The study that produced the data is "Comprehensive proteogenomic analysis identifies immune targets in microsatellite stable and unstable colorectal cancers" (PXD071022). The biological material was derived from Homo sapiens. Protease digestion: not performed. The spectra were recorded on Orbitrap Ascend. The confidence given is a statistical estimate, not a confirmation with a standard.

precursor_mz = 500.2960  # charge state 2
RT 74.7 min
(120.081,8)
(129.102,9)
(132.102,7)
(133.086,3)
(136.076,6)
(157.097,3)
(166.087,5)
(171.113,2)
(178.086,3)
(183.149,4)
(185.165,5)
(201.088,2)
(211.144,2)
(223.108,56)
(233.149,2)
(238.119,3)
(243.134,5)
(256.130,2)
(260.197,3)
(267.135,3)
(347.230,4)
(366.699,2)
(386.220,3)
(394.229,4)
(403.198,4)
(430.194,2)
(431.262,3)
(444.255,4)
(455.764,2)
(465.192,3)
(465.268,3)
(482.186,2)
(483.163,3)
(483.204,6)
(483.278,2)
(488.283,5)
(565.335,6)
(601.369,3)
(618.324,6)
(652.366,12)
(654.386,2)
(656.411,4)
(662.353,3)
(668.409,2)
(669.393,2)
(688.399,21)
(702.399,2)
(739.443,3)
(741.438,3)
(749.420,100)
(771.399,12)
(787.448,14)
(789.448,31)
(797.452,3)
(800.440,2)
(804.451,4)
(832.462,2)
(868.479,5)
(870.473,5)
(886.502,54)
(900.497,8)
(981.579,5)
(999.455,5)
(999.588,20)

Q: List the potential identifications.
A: LPTSLERAL (prob. 0.98)

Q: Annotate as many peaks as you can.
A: 886.502: y8 | 789.448: y7 | 688.399: y6 | 999.588: prec | 132.102: y1 | 488.283: y4 | 183.149: a2 | 797.452: b7 | 601.369: y5 | 386.220: y7-18^2+ | 211.144: b2
Likely interfering peptide: SYPSAFSKL (2+, m/z 500.26): 260.197: y2 | 347.230: y3 | 565.335: y5 | 652.366: y6 | 749.420: y7